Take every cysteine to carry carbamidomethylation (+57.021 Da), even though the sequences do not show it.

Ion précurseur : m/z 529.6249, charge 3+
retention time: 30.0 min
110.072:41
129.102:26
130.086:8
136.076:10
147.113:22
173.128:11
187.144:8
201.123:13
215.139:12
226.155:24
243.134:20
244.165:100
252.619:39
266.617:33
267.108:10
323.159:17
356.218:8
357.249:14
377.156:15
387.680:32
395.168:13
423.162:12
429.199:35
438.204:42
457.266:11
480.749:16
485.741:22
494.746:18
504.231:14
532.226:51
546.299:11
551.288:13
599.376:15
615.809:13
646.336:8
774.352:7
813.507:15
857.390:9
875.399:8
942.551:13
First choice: HEQHLETILELPK
Reliability: 99%
Mods: none | Calculated mass: 1585.8464 Da | Precursor error: +4.1 ppm | Share of listed intensity explained: 85% | Bond coverage: 11 of 12 | Source protein: Uroporphyrinogen decarboxylase (URO-D) domain-containing protein (TEPIRE1_0326, U4QKJ7) | Organism: Tepidanaerobacter acetatoxydans | Measured neutral mass: 1585.853 Da
Explained peaks: y2 at 244.17; b4 at 532.23; b7++ at 438.20; imm(H) at 110.07; b7-H2O++ at 429.20; b4++ at 266.62; b6++ at 387.68; y1-H2O at 129.10; y2-H2O at 226.16; y1 at 147.11; b8-H2O++ at 485.74; int LE at 243.13; b8++ at 494.75; b5++ at 323.16; b3-H2O at 377.16; y7 at 813.51; y5 at 599.38; a4 at 504.23; y3 at 357.25; b9++ at 551.29; b10++ at 615.81; y8 at 942.55; b3 at 395.17; int TI at 215.14; int LETI at 457.27; b2 at 267.11; b7-H2O at 857.39; b7 at 875.40; y1-NH3 at 130.09; int ILE at 356.22; int TI-CO at 187.14; b6 at 774.35

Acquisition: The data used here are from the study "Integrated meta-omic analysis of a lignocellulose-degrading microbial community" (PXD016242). Digestion: trypsin. Mass spectrometer Q Exactive, fragmentation HCD.